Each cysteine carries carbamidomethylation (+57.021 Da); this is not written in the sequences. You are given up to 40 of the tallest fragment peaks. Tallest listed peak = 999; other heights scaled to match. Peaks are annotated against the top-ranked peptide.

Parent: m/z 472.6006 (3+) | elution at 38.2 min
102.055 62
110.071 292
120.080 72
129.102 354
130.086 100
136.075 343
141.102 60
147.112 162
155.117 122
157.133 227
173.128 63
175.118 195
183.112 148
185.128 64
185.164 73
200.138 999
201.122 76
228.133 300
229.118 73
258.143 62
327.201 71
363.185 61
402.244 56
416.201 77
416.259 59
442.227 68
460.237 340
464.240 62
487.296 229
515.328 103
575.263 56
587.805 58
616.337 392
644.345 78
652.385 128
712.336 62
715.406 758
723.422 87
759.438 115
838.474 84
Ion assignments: y1 (175.118), y3 (402.244), y4 (515.328), y5 (652.385), y6 (723.422), y10^2+ (587.805), y11^2+ (644.345), b8-H2O^2+ (442.227), imm. E (102.055), imm. H (110.071)
Best match: KLEANHAHLINR (confident, 99%)
Modified residues: none; Formula: C61H102N22O17; Calculated monoisotopic mass: 1414.7793 Da; Error: +0.5 ppm; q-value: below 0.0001; Protein's organism: Sparus aurata; Precursor neutral mass: 1414.780 Da; Order not shown by the fragments: E3-H6, I10-N11

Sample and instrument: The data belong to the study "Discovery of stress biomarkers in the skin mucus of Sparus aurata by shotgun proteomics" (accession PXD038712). The sample was sourced from Sparus aurata. Digestion enzyme: trypsin. Run on Q Exactive.